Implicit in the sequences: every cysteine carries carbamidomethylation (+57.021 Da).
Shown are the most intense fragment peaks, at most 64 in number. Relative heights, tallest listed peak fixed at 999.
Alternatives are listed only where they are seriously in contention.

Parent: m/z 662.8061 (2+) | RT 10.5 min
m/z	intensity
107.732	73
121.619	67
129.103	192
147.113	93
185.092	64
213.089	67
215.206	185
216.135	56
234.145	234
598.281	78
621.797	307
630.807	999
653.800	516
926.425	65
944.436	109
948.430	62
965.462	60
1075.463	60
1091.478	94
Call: ETEGLRQ[Deamidated]EM[Oxidation]SK
Probability: 95%
Next best: n/a
Molecular formula: C52H89N15O23S; Monoisotopic mass: 1323.5976 Da; Intensity explained: 78%; Precursor neutral mass: 1323.598 Da
Annotated peaks:
  147.113 y1
  234.145 y2
  965.462 y8
  598.281 y10++
  944.436 b8
  1091.478 b9
  129.103 y1-H2O
  216.135 y2-H2O
  948.430 y8-NH3
  213.089 b2-H2O
  926.425 b8-H2O
  630.807 precursor-CH4SO++
  653.800 precursor-H2O++

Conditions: Species sampled: Homo sapiens. Plasma proteomics of biologic-naive axial spondyloarthritis patients before and during treatment with the TNF inhibitor adalimumab, sampled at baseline, day 3-5, week 2 and week 14. Patients were classified as responders or non-responders by ASAS20 at week 14 to find markers of treatment effect and response. The protease used was trypsin. Recorded on Q Exactive HF.